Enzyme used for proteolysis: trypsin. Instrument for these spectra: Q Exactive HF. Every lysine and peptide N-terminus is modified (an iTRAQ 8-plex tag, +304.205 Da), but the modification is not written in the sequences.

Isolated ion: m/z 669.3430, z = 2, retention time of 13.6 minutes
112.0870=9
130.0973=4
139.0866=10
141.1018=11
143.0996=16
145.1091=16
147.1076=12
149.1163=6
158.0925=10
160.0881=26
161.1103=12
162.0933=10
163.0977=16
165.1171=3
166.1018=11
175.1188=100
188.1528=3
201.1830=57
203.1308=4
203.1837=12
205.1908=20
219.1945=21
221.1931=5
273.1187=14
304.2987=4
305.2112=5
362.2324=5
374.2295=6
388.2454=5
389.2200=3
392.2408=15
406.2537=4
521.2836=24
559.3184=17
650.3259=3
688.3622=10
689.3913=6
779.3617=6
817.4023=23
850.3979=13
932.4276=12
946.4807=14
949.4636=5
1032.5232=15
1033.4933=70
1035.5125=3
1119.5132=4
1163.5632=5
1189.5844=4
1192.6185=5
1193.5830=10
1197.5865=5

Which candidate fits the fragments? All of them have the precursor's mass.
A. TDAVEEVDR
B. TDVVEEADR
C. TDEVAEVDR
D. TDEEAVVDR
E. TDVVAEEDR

Answer: D
The b and y ion matches total 8 for A, 6 for B, 10 for C, 13 for D and 6 for E.

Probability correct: 99%
Ion assignments: 175.1188: y1+ | 521.2836: b2+ | 817.4023: y7+ | 559.3184: y5+ | 273.1187: y2-NH3+ | 850.3979: b5+ | 932.4276: y8+ | 158.0925: y1-NH3+ | 688.3622: y6+ | 112.0870: imm. R-NH3 | 779.3617: b4+ | 1163.5632: b8+ | 305.2112: intact tag | 949.4636: b6+ | 406.2537: b1+ | 389.2200: y3+ | 650.3259: b3+